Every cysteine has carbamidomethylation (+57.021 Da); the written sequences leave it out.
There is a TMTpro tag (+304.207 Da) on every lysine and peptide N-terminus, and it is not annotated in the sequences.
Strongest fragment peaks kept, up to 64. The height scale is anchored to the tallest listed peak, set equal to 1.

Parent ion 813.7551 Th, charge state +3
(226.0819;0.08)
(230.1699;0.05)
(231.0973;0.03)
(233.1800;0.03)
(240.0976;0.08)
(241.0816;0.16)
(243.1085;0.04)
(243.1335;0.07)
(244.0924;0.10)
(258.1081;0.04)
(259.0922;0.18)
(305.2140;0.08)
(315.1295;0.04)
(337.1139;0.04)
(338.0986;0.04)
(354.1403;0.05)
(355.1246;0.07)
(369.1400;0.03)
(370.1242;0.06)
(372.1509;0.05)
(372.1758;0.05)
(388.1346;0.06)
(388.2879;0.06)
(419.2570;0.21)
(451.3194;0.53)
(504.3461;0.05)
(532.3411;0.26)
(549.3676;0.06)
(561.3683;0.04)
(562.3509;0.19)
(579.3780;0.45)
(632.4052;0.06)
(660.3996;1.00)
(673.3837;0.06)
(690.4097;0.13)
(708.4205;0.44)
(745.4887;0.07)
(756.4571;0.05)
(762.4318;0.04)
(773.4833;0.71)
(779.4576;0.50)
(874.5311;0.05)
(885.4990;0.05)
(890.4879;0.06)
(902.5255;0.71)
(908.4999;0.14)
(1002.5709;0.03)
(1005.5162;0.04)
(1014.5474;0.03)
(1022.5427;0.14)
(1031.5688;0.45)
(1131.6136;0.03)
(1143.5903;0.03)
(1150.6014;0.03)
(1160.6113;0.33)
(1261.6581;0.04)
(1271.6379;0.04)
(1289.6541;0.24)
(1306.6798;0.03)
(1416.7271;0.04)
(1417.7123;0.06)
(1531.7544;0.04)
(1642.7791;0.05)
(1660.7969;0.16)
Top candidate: NLQLEEEEQNEAEQK
Match probability: 99%
Mods: only the fixed ones
Elemental formula: C90[13C]14H169N23[15N]4O39
Calculated monoisotopic mass: 2438.2422 Da
Explained intensity: 94%
Cleavages seen: 14 of 14
Source protein: Negative regulator of ubiquitin-like proteins 1 (Nub1, A0ABK0LZ87)
Position in protein: 176-190
Organism: Rattus norvegicus
Precursor neutral mass: 2438.243 Da
Matched peaks:
y1	451.3194
y2	579.3780
y3	708.4205
y4	779.4576
y5	908.4999
y6	1022.5427
y7	1150.6014
b1	419.2570
b2	532.3411
b3	660.3996
b4	773.4833
b5	902.5255
b6	1031.5688
b7	1160.6113
b8	1289.6541
b9	1417.7123
b10	1531.7544
b11	1660.7969
y2-H2O	561.3683
y2-NH3	562.3509
y3-H2O	690.4097
y4-NH3	762.4318
y5-H2O	890.4879
y6-NH3	1005.5162
b4-NH3	756.4571
b5-NH3	885.4990
b6-NH3	1014.5474
b7-NH3	1143.5903
b8-H2O	1271.6379
b11-H2O	1642.7791
a2	504.3461
a3	632.4052
a4	745.4887
a5	874.5311
a8	1261.6581
int NE-H2O	226.0819
int EE-CO	231.0973
int EQ-H2O	240.0976
int EE-H2O	241.0816
int QN	243.1085
int LE	243.1335
int NE	244.0924
int EQ	258.1081
int EE	259.0922
int NEA	315.1295
int EQN-H2O	354.1403
int EEE-H2O	370.1242
int EQN	372.1509
int LEE	372.1758
int EEE	388.1346
whole tag	305.2140

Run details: The sample was prepared from Rattus norvegicus. Experimental condition: material: hippocampus; time: aged (70 weeks old at start); tmt mix: ethanol gavage and water gavage rats; fraction: 10. Protein cleavage by trypsin. Acquired on Q Exactive HF.